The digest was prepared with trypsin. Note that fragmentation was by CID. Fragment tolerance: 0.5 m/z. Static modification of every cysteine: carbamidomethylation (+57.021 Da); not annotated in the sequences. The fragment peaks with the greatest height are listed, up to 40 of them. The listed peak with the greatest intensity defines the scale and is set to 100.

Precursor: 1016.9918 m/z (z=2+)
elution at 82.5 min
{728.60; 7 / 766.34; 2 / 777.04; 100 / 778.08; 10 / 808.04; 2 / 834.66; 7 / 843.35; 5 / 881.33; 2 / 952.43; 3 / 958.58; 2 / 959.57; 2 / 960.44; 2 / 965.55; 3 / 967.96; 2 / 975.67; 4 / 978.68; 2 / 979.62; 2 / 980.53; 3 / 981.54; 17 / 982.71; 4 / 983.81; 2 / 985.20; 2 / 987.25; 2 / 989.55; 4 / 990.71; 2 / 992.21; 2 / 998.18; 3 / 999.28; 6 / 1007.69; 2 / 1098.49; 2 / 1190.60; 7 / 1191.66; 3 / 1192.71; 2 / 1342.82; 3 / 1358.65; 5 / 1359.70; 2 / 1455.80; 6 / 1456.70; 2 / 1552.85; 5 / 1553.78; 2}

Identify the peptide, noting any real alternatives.
DYSDPPPAPIVDFEELTK - 99%

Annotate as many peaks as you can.
728.60  y13++
766.34  y6+
777.04  y14++
834.66  y15++
843.35  b8+
881.33  y7+
959.57  y17++
980.53  y8+
1190.60  y10+
1191.66  y10+ iso1
1358.65  y12+
1359.70  y12+ iso1
1455.80  y13+
1456.70  y13+ iso1
1552.85  y14+
1553.78  y14+ iso1

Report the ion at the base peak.
For m/z 777.04, the assignment is y14++: the last 14 residues (PPPAPIVDFEELTK), charge 2+.

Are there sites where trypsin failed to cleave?
No missed cleavages.